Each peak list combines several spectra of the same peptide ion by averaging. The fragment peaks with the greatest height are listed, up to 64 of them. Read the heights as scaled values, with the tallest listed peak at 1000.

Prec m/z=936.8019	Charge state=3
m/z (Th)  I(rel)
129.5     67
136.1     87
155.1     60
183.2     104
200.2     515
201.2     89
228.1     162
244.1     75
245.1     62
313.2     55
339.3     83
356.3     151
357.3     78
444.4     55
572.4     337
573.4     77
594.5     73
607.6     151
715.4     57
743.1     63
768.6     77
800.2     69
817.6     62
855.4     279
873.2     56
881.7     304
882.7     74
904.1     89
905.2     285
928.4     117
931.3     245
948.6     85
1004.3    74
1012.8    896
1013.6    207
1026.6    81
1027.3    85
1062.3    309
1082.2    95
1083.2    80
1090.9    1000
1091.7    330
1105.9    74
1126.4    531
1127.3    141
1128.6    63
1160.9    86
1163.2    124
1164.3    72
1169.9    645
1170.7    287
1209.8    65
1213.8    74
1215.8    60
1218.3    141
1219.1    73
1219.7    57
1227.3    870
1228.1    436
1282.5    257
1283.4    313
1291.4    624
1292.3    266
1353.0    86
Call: NLQDSAGVYVYNVGDREQLDRPTAK (secure, 99%)
Calculated mass: 2807.3838 Da; Bond coverage: 14 of 24
Peak labels: 1090.9 = y19^2; 1012.8 = y17^2; 1227.3 = y22^2; 1169.9 = y21^2; 1291.4 = y23^2; 1126.4 = y20^2; 200.2 = a2 or y2-18; 572.4 = y5; 1062.3 = y18^2; 881.7 = y15^2; 1282.5 = y23-18^2 or y23-17^2; 228.1 = b2; 356.3 = b3; 607.6 = y10^2; 1218.3 = y22-18^2; 928.4 = y8; 136.1 = imm. Y; 948.6 = b9; 339.3 = b3-17; 573.4 = y5 iso1; 1213.8 = y10; 800.2 = y14^2; 743.1 = y13^2

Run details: The material is from Zea mays. Which fragmentation method? HCD. Fragments were measured at unit resolution, so match them within 0.5 m/z.